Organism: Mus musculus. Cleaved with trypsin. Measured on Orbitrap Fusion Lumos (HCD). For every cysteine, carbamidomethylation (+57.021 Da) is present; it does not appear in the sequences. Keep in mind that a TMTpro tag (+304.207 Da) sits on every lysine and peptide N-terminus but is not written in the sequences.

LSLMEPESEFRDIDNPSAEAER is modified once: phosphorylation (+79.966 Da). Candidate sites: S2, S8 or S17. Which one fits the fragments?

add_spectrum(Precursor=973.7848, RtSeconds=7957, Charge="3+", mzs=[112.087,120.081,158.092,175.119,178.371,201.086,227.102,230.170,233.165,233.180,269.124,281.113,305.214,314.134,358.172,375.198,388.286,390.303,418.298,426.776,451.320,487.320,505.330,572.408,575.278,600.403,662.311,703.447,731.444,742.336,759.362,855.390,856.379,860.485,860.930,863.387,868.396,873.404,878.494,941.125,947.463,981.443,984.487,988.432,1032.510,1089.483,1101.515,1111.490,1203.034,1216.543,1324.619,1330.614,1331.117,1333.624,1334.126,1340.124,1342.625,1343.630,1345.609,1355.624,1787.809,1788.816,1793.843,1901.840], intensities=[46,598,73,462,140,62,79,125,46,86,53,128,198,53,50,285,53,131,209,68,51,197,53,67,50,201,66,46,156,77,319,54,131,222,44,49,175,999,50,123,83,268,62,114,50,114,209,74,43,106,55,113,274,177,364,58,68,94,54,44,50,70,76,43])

S2 carries the modification: LS(ph)LMEPESEFRDIDNPSAEAER. Supporting ion data: y15(2+) at 868.396, y17(2+) at 981.443 and y19(2+) at 1111.490. Fit: S2, not S8. S2 accounts for y7 at 759.362, y8 at 873.404 and y17(2+) at 981.443, which S17 cannot do.

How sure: 0.99
Fragment matches:
ion	m/z
imm(R-NH3)	112.09
imm(F)	120.08
y1-NH3	158.09
y1	175.12
internal AE	201.09
internal EP	227.10
tag ion	305.21
internal PES	314.13
y3-NH3	358.17
y3	375.20
a1	390.30
b1	418.30
b2-H3PO4	487.32
y5	575.28
b3-H3PO4	600.40
y6	662.31
b4-H3PO4	731.44
y7-NH3	742.34
y7	759.36
y8-H2O	855.39
y8-NH3	856.38
b5-H3PO4	860.49
b12-H3PO4(2+)	860.93
y15(2+)	868.40
y8	873.40
parent-H3PO4(3+)	941.13
y17(2+)	981.44
y9	988.43
y10	1101.52
y19(2+)	1111.49
y11	1216.54
y12-NH3	1355.62